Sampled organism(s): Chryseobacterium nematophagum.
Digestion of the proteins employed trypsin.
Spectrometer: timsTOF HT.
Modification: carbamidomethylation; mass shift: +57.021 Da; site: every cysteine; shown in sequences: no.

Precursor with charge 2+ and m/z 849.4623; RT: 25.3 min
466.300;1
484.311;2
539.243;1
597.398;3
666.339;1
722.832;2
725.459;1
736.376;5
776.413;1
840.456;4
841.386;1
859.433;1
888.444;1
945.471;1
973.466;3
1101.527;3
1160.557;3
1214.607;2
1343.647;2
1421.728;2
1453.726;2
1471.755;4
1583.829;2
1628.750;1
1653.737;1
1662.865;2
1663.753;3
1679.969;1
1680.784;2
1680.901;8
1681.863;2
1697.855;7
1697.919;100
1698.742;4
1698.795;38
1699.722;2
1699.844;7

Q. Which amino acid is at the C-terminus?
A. K, that is, lysine.

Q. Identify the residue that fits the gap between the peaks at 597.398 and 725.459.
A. That is a gap of 128.061, so it matches glutamine (Q) (residue mass 128.059).

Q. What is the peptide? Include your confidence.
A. IIKELQNNNDQLQK
Estimated confidence: 0.99

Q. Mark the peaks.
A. prec 1697.919 | y12++ 736.376 | prec-H2O++ 840.456 | y12 1471.755 | y9 1101.527 | y8 973.466 | b5 597.398 | y10 1214.607 | y11 1343.647 | b4 484.311 | y12-H2O 1453.726 | b13++ 776.413 | b4-H2O 466.300 | b6 725.459 | y7 859.433

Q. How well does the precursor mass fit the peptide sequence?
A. Computed m/z 849.4627, giving -0.4 ppm error.

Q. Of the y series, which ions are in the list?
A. y7, y8, y9, y10, y11 and y12.

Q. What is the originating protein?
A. S9 family peptidase (D1632_15785, A0A3M7L8B7), residues 436 to 449; number of other genes with the same peptide: 1.

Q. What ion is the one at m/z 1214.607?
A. m/z: 1214.607 | Ion: y10 | Description: the last 10 residues (LQNNNDQLQK), charge 1+